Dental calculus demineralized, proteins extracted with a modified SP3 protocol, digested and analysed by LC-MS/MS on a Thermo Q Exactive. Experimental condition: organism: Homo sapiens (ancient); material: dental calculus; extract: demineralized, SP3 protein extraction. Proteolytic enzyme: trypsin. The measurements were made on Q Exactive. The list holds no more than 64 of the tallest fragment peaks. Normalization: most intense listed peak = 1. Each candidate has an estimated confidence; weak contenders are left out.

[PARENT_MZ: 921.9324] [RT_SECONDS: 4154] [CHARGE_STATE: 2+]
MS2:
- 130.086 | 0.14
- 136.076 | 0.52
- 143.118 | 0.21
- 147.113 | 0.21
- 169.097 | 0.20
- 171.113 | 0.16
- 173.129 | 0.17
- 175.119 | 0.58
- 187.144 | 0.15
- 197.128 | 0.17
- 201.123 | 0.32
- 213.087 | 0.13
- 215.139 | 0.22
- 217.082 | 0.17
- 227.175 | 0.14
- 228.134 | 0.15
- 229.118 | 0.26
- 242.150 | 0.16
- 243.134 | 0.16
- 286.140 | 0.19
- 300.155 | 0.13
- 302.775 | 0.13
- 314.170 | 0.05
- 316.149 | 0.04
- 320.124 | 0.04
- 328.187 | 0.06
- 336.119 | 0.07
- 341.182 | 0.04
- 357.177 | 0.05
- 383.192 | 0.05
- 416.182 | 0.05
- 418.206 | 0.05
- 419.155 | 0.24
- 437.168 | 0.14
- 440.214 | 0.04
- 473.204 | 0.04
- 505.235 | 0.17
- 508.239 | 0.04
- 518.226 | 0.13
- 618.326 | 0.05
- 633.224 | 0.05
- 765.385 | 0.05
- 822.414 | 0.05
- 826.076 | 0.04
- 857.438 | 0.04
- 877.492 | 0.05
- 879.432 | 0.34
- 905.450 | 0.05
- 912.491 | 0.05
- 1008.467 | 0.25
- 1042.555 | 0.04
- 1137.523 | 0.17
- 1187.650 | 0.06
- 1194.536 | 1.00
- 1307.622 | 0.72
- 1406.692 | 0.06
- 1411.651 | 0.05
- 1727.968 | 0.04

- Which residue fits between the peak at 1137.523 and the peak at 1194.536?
  The match is glycine (G): gap 57.013, residue mass 57.021.

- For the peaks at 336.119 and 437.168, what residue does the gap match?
  The spacing of 101.049 matches threonine (T), whose residue mass is 101.048.

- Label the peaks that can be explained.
  136.076 Y immonium; 143.118 internal-LG-28; 171.113 internal-LG; 173.129 internal-TV-28; 175.119 y1; 201.123 internal-TV; 217.082 internal-DT; 300.155 internal-LGE; 316.149 internal-DTV; 336.119 b3; 418.206 y4; 419.155 b4-18; 437.168 b4; 440.214 y9^2+; 505.235 y5; 518.226 b5-18; 618.326 y6; 765.385 y7; 822.414 y8; 879.432 y9; 1008.467 y10; 1137.523 y11; 1194.536 y12; 1307.622 y13; 1406.692 y14

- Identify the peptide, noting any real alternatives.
  GYDTVLGEEGGFLSGGER
ID confidence: 99%

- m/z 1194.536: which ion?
  m/z 1194.536 = y12; the last 12 residues (GEEGGFLSGGER), charge 1+.

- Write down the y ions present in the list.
  y1, y4, y5, y6, y7, y8, y9, y10, y11, y12, y13 and y14.